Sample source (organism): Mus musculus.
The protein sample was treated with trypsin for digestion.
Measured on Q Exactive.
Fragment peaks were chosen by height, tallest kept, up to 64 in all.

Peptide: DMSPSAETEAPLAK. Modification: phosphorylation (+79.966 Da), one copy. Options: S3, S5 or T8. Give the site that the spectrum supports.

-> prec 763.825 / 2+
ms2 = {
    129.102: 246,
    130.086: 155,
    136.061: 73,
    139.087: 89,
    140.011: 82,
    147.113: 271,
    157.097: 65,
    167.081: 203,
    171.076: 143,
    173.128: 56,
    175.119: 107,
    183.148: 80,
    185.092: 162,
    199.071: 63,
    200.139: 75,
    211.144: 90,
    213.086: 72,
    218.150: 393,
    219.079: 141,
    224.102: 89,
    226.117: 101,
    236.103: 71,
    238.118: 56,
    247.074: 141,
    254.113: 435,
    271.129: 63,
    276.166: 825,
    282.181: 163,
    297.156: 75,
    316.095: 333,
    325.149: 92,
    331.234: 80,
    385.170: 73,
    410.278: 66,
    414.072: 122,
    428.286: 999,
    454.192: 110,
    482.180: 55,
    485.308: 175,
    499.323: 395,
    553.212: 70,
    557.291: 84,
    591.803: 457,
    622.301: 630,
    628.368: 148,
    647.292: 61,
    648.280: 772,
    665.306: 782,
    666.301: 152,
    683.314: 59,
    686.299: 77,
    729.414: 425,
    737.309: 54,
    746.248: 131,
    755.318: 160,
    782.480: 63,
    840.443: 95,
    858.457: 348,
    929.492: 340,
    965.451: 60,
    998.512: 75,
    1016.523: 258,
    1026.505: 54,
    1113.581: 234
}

The fragment evidence, b3 at 414.072, y10 at 1016.523 and y11 at 1113.581, agrees with S3 but not with S5. The observation of y7 at 729.414, y8 at 858.457 and y9 at 929.492 is consistent with S3 and inconsistent with T8. The answer is S3, corresponding to DMS(ph)PSAETEAPLAK.

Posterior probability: 99%
Fragment matches: y1-H2O at 129.102, y1-NH3 at 130.086, y1 at 147.113, internal PS-CO at 157.097, internal PS-H2O at 167.081, internal PL-CO at 183.148, internal PS at 185.092, y2-H2O at 200.139, internal PL at 211.144, y2 at 218.150, a2 at 219.079, b2 at 247.074, internal APL at 282.181, b3-H3PO4 at 316.095, y3 at 331.234, internal PSAE at 385.170, y4-H2O at 410.278, b3 at 414.072, y4 at 428.286, y5 at 499.323, y11²⁺ at 557.291, y12-H3PO4²⁺ at 591.803, y6 at 628.368, y7 at 729.414, precursor-NH3²⁺ at 755.318, y8-H2O at 840.443, y8 at 858.457, y9 at 929.492, y10-H2O at 998.512, y10 at 1016.523, y11 at 1113.581